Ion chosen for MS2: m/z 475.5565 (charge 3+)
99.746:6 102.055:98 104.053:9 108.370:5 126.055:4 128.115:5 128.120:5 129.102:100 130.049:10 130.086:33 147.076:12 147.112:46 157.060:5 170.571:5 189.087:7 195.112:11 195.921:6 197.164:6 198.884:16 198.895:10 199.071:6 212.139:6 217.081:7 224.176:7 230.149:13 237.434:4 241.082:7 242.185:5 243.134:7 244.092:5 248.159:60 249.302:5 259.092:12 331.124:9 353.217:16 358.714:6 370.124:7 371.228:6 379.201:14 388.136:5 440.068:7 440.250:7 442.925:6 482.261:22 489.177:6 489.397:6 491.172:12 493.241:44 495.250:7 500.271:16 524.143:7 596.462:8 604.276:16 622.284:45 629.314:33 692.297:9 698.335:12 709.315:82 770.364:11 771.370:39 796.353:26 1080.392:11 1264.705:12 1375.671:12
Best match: KLEEESSENMTK (prob. 0.99)
Formula: C57H97N15O25S; Explained intensity: 74%; Cleavages seen: 10 of 11; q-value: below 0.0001; From protein: Paramyosin (A0A3Q0KEE5); Protein positions: 621-632; Protein's organism: Schistosoma mansoni; Measured neutral mass: 1423.648 Da
What each peak is: {"imm E": 102.055, "imm M": 104.053, "y1-H2O+": 129.102, "y1-NH3+": 130.086, "y1+": 147.112, "int. ES-CO": 189.087, "int. ES-H2O": 199.071, "int. ES": 217.081, "b2-H2O+": 224.176, "y2-H2O+": 230.149, "int. EE-H2O": 241.082, "b2+": 242.185, "int. LE": 243.134, "int. EN": 244.092, "y2+": 248.159, "int. EE": 259.092, "int. SEN": 331.124, "b3-H2O+": 353.217, "int. EEE-H2O": 370.124, "b3+": 371.228, "y3+": 379.201, "int. EEE": 388.136, "b4-H2O+": 482.261, "y4+": 493.241, "b4+": 500.271, "y5-H2O+": 604.276, "y5+": 622.284, "b5+": 629.314, "y6-NH3+": 692.297, "b6-H2O+": 698.335, "y6+": 709.315, "y7+": 796.353}

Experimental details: The sample derives from Schistosoma mansoni. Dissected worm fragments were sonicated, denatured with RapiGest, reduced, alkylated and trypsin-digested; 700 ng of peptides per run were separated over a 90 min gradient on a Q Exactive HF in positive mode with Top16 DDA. Recorded for this sample: material: esophageal fragment of adult worm; time: adult, 45 days after mouse infection. Proteins were subjected to digestion with trypsin. For these measurements the instrument was Q Exactive HF.